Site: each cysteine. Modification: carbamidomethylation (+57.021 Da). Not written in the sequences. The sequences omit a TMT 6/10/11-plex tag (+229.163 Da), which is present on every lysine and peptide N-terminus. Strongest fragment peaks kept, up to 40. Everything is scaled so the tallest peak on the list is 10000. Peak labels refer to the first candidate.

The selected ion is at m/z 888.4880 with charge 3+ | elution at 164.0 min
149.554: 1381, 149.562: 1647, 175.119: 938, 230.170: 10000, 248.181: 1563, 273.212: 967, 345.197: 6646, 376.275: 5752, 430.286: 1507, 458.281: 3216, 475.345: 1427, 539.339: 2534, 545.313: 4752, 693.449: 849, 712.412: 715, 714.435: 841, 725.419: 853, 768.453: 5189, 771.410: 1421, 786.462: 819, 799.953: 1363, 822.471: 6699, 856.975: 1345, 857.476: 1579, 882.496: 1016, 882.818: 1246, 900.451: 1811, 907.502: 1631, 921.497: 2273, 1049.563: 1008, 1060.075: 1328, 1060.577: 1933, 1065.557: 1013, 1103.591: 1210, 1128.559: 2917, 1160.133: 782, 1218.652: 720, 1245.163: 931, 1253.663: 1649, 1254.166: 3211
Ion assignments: y1 +K = 376.28, y2 +Y = 539.34, y3 +W = 725.42, y4 +P = 822.47, y6 +NE = 1065.56, y8^2 +LK = 768.45, y13^2 = 1060.08, y14^2 +S = 1103.59, y15^2 +I = 1160.13, b1 +D = 345.20, b2 +I = 458.28, b3 +S = 545.31, b5 +PE = 771.41, b6 +E = 900.45, b8 +ID = 1128.56, b10^2 +LK = 799.95, b11^2 +N = 856.98, b12^2 +E = 921.50, a2 = 430.29, prec-NH3^3 = 882.82, int LKNE = 714.44, cleaved tag = 230.17, b11^2 isotope = 857.48, y13^2 isotope = 1060.58
Sequence: DISPEEIDLKNEPWYK
Match confidence: 99%
Also possible: nothing close
Error: -1.5 ppm; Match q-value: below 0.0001; Measured neutral mass: 2662.442 Da; Stretches of unproven order: P4-E5, I7-D8, L9-K10

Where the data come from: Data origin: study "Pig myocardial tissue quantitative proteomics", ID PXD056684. Sample from Sus scrofa domesticus. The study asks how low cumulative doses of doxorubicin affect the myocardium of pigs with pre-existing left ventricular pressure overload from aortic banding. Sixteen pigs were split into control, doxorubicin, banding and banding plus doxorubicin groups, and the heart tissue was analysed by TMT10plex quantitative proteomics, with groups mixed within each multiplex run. Sample details: strain: Large White; material: myocardial tissue. Protease used: trypsin. Fragmentation: HCD; instrument: Orbitrap Fusion.